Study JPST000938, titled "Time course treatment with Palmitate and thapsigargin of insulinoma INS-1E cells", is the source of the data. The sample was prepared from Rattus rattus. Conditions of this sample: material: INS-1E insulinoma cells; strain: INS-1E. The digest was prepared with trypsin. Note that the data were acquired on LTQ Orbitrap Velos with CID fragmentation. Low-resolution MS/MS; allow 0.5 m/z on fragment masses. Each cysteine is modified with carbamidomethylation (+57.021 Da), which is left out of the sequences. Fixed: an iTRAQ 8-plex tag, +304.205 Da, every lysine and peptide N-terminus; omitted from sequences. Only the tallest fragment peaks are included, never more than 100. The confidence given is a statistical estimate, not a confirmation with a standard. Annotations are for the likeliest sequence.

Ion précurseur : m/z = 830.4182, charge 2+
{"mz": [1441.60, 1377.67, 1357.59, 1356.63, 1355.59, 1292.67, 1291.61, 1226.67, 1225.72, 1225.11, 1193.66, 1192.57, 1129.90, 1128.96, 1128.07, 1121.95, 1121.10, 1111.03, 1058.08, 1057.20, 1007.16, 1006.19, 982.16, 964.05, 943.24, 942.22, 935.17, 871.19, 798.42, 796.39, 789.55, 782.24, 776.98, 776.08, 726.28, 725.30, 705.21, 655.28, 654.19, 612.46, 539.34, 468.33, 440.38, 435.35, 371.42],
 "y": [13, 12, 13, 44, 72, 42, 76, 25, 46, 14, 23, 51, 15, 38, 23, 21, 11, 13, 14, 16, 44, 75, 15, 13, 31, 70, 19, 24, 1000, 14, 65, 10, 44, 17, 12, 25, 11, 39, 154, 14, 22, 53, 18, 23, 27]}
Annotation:
654.19: b3
1355.59: b10-NH3
468.33: b1
1192.57: y11
1225.72: b9
1356.63: b10-NH3 M+1
655.28: b3 M+1
725.30: b4
1226.67: b9 M+1
1193.66: y11 M+1
435.35: y3
539.34: b2
726.28: b4 M+1
ID: YADAGTVQDM(ox)LR
Assignment confidence: confident, 99%
Molecular formula: C63[13C]7H114N19[15N]O24S | Calculated monoisotopic mass: 1658.8241 Da | Error: -1.3 ppm | Intensity explained: 24% | Bond coverage: 5 of 11